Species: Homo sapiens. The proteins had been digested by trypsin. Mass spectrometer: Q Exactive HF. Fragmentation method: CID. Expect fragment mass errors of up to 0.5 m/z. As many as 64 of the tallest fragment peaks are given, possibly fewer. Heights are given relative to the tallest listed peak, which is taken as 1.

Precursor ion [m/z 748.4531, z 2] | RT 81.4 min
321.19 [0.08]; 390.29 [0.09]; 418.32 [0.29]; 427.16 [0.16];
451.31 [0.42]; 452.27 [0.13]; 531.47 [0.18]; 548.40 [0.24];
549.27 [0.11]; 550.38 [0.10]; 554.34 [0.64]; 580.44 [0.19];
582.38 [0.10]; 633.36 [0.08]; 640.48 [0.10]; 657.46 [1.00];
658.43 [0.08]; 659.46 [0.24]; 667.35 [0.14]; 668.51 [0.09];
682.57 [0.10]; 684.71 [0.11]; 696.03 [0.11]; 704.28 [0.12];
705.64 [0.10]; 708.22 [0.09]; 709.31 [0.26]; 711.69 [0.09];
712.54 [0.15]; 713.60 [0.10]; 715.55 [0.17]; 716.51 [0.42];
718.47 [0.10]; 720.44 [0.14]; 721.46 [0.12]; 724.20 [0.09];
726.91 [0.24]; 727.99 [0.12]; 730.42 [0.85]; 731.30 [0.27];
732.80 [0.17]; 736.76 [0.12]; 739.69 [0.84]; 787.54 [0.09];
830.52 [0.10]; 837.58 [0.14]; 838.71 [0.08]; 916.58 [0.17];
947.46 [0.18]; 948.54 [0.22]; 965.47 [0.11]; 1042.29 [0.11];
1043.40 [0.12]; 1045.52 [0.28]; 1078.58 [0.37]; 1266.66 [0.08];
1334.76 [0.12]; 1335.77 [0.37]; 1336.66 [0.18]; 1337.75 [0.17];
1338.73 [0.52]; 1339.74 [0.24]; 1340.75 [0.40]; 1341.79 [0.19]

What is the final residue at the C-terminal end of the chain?
Lysine (K).

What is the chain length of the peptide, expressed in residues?
The peptide has 7 residues.

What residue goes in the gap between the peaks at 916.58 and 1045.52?
The residue matching the gap of 128.94 is glutamate (E), residue mass 129.04.

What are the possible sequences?
#1 [TMTpro]-LLQQEEK[TMTpro] | 0.99

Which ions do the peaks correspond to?
y1 at 451.31; y2 at 580.44; y3 at 709.31; y4 at 837.58; y5 at 965.47; y6 at 1078.58; b1 at 418.32; b2 at 531.47; b3 at 659.46; b4 at 787.54; b5 at 916.58; b6 at 1045.52; y5-NH3 at 948.54; a1 at 390.29; prec-H2O 2+ at 739.69; y1 13C at 452.27; y4 13C at 838.71

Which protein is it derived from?
Nucleolar protein 10 (NOL10, Q9BSC4), residues 567 to 573.